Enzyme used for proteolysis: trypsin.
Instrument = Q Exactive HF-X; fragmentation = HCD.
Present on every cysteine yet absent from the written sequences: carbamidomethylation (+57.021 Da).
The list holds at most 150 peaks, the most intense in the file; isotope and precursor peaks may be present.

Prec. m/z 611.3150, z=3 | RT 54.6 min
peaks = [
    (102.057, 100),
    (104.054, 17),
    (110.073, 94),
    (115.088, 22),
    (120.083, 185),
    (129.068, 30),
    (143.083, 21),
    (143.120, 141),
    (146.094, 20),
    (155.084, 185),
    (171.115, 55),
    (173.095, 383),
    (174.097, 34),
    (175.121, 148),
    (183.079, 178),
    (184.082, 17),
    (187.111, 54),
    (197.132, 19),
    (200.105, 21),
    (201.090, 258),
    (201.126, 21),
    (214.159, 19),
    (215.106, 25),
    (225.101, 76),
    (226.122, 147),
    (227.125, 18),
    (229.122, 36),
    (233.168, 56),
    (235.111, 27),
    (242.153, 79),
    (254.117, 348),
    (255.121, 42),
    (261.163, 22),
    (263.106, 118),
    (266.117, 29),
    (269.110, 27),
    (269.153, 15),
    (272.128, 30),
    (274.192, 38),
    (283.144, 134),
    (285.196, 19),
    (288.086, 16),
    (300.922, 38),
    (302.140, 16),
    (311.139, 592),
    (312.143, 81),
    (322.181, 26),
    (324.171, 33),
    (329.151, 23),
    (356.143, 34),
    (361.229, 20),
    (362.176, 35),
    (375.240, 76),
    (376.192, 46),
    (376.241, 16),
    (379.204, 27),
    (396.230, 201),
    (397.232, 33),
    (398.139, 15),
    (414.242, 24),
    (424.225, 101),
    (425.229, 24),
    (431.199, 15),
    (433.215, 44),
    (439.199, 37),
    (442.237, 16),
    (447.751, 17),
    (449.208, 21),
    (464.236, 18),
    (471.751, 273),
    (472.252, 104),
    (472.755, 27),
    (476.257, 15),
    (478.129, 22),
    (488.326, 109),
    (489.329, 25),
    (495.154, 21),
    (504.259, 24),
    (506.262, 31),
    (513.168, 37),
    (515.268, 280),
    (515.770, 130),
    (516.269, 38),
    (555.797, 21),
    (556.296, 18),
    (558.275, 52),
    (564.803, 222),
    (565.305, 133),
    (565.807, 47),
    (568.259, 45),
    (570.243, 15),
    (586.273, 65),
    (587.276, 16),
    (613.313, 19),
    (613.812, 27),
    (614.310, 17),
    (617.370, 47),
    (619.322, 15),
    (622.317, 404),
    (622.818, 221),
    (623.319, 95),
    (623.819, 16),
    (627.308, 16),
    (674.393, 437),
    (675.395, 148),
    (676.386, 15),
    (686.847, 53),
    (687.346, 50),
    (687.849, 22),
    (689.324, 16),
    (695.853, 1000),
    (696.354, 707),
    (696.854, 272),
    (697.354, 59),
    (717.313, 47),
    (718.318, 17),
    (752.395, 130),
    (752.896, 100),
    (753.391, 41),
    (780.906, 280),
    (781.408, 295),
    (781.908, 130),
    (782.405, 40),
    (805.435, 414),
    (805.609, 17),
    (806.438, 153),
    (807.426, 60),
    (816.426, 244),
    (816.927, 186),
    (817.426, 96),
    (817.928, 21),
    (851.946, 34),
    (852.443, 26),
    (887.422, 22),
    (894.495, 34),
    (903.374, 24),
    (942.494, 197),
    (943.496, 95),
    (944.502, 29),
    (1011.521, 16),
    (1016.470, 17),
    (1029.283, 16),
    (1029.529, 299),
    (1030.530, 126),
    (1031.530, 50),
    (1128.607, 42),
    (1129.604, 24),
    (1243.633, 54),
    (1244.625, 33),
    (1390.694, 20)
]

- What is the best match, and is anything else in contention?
  * EAAGLFDVSHMGEITVR 99%

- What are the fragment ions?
  102.057 = a1 | 104.054 = Imm-M | 110.073 = Imm-H | 115.088 = int AA-CO | 120.083 = Imm-F | 129.068 = int AG | 143.083 = int AA | 143.120 = int GL-CO | 171.115 = int GL | 173.095 = a2 | 174.097 = a2 13C | 175.121 = y1 | 183.079 = b2-H2O | 184.082 = b2-H2O 13C | 187.111 = int VS | 200.105 = int AAG | 201.090 = b2 | 201.126 = int TV | 215.106 = int DV | 225.101 = int SH | 233.168 = int LF-CO | 235.111 = int FD-CO | 242.153 = int AGL | 254.117 = b3-H2O | 255.121 = b3-H2O 13C | 261.163 = int LF | 263.106 = int FD | 269.110 = int HM | 272.128 = b3 | 274.192 = y2 | 302.140 = int DVS | 311.139 = b4-H2O | 312.143 = b4-H2O 13C | 324.171 = int VSH | 329.151 = b4 | 356.143 = int SHM | 362.176 = int FDV | 375.240 = y3 | 376.192 = int LFD | 376.241 = y3 13C | 414.242 = a5 | 424.225 = b5-H2O | 425.229 = b5-H2O 13C | 431.199 = int MGEI | 433.215 = int GLFD | 439.199 = int DVSH | 442.237 = b5 | 449.208 = int FDVS | 471.751 = y8++ | 472.252 = y8++ 13C | 472.755 = y8++ 13C2 | 488.326 = y4 | 489.329 = y4 13C | 506.262 = y9-H2O++ | 515.268 = y9++ | 515.770 = y9++ 13C | 516.269 = y9++ 13C2 | 555.797 = y10-H2O++ | 556.296 = y10-H2O++ 13C | 564.803 = y10++ | 565.305 = y10++ 13C | 565.807 = y10++ 13C2 | 613.313 = y11-H2O++ | 613.812 = y11-H2O++ 13C | 614.310 = y11-H2O++ 13C2 | 617.370 = y5 | 622.317 = y11++ | 622.818 = y11++ 13C | 623.319 = y11++ 13C2 | 623.819 = y11++ 13C3 | 674.393 = y6 | 675.395 = y6 13C | 686.847 = y12-H2O++ | 687.346 = y12-H2O++ 13C | 687.849 = y12-H2O++ 13C2 | 695.853 = y12++ | 696.354 = y12++ 13C | 696.854 = y12++ 13C2 | 697.354 = y12++ 13C3 | 752.395 = y13++ | 752.896 = y13++ 13C | 753.391 = y13++ 13C2 | 780.906 = y14++ | 781.408 = y14++ 13C | 781.908 = y14++ 13C2 | 782.405 = y14++ 13C3 | 805.435 = y7 | 806.438 = y7 13C | 807.426 = y15-H2O++ | 816.426 = y15++ | 816.927 = y15++ 13C | 817.426 = y15++ 13C2 | 817.928 = y15++ 13C3 | 851.946 = y16++ | 852.443 = y16++ 13C | 942.494 = y8 | 943.496 = y8 13C | 944.502 = y8 13C2 | 1011.521 = y9-H2O | 1029.529 = y9 | 1030.530 = y9 13C | 1031.530 = y9 13C2 | 1128.607 = y10 | 1129.604 = y10 13C | 1243.633 = y11 | 1390.694 = y12

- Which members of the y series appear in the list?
  y1, y2, y3, y4, y5, y6, y7, y8, y9, y10, y11, y12, y13, y14, y15 and y16.